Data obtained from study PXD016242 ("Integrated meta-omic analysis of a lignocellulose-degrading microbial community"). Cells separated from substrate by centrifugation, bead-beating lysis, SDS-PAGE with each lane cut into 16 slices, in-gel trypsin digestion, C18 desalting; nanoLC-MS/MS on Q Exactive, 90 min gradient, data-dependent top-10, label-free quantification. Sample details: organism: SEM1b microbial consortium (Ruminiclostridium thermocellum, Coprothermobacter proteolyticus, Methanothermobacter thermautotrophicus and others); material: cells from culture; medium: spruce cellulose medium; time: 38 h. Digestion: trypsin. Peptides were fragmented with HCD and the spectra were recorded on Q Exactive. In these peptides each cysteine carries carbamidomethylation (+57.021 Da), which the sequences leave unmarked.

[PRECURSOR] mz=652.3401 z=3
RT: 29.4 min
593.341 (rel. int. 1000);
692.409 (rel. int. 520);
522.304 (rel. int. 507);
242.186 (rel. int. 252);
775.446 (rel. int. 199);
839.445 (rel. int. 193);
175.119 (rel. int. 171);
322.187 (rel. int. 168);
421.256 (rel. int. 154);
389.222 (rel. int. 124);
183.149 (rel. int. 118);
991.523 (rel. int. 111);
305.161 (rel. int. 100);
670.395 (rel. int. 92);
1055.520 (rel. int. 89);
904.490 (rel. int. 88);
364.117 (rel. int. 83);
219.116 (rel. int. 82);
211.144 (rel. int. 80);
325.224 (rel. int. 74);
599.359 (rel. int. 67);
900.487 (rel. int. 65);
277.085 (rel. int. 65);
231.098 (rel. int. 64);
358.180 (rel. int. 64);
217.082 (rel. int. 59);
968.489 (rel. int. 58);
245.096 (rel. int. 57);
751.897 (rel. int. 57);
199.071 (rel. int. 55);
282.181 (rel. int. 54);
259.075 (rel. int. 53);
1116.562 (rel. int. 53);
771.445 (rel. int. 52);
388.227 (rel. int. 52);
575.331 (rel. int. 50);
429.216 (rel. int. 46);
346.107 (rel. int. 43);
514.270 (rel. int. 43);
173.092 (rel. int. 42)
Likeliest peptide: LKM[+15.9949]PLATESEM[+15.9949]VATVFR [99%]
Elemental formula: C85H143N21O27S2
Theoretical neutral mass: 1953.9904 Da
Error: +4.1 ppm
Explained intensity: 96%
Cleavages seen: 14 of 16
Stretches of unproven order: L1-K2, P4-L5
Fragment ions:
m/z 173.092: internal AT
m/z 175.119: y(1)
m/z 183.149: internal PL-CO
m/z 199.071: internal ES-H2O
m/z 211.144: internal PL
m/z 217.082: internal ES
m/z 231.098: internal TE
m/z 242.186: b(2)
m/z 245.096: internal M[+15.9949]P
m/z 259.075: internal EM[+15.9949]-H2O
m/z 277.085: internal EM[+15.9949]
m/z 282.181: internal PLA
m/z 305.161: y(2)-NH3
m/z 322.187: y(2)
m/z 325.224: b(3)-CH4SO
m/z 346.107: internal SEM[+15.9949]-H2O
m/z 358.180: internal M[+15.9949]PL
m/z 364.117: internal SEM[+15.9949]
m/z 389.222: b(3)
m/z 421.256: y(3)
m/z 429.216: internal M[+15.9949]PLA
m/z 522.304: y(4)
m/z 575.331: y(5)-H2O
m/z 593.341: y(5)
m/z 599.359: b(5)
m/z 670.395: b(6)
m/z 692.409: y(6)
m/z 771.445: b(7)
m/z 775.446: y(7)-CH4SO
m/z 839.445: y(7)
m/z 900.487: b(8)
m/z 904.490: y(8)-CH4SO
m/z 968.489: y(8)
m/z 991.523: y(9)-CH4SO
m/z 1055.520: y(9)
m/z 1116.562: b(10)